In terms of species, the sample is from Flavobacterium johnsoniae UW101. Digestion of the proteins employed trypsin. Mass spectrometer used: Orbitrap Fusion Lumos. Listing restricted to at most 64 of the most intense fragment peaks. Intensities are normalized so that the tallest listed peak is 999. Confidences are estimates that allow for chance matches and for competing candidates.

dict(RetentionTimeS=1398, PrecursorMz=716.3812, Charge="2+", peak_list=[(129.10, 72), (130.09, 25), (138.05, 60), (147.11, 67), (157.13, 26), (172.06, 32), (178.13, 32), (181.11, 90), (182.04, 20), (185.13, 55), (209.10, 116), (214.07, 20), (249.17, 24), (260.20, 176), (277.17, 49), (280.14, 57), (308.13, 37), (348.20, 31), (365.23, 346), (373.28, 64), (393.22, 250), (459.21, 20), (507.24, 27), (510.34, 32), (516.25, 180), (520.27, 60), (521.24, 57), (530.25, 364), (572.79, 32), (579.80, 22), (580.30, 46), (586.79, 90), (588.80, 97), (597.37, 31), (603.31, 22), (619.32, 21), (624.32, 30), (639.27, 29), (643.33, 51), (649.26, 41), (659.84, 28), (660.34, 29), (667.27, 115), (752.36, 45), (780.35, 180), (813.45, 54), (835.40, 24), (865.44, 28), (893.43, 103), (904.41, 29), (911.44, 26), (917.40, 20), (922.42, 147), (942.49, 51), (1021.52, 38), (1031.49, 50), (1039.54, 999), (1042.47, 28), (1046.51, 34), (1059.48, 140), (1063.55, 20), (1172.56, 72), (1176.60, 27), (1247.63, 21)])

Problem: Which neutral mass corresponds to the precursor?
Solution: It comes to 1430.748 Da, via (m/z − 1.00728) × 2.

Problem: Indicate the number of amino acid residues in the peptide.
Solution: The peptide has 13 residues.

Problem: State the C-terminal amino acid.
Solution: That is lysine (K).

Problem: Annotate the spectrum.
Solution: 147.11 -> y1 +K; 260.20 -> y2 +L; 373.28 -> y3 +I; 510.34 -> y4 +H; 597.37 -> y5 +S; 813.45 -> y7 +SE; 942.49 -> y8 +E; 1039.54 -> y9 +P; 520.27 -> y9++; 1176.60 -> y10 +H; 588.80 -> y10++; 1247.63 -> y11 +A; 624.32 -> y11++; 659.84 -> y12++ +A; 185.13 -> b2 +IA; 393.22 -> b4 +AH; 619.32 -> b6 +PE; 835.40 -> b8 +SE; 922.42 -> b9 +S; 1059.48 -> b10 +H; 530.25 -> b10++; 1172.56 -> b11 +I; 586.79 -> b11++; 643.33 -> b12++ +L; 129.10 -> y1-H2O; 130.09 -> y1-NH3; 1021.52 -> y9-H2O; 579.80 -> y10-H2O++; 904.41 -> b9-H2O; 521.24 -> b10-H2O++; 157.13 -> a2; 365.23 -> a4; 1031.49 -> a10; 181.11 -> AH-CO internal; 209.10 -> AH internal; 280.14 -> AAH internal; 667.27 -> PESESH internal; 660.34 -> y12++ iso1

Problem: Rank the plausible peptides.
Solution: IAAHPESESHILK - 99%

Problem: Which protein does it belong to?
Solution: Quinolinate synthase (nadA, A5FCK1), residues 195 to 207.

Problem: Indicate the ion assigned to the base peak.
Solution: Peak at m/z 1039.54, assigned y9: the last 9 residues (PESESHILK), charge 1+.

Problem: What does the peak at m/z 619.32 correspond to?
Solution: The ion at m/z 619.32 is b6, corresponding to the first 6 residues (IAAHPE), charge 1+.

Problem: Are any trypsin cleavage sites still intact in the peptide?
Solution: No.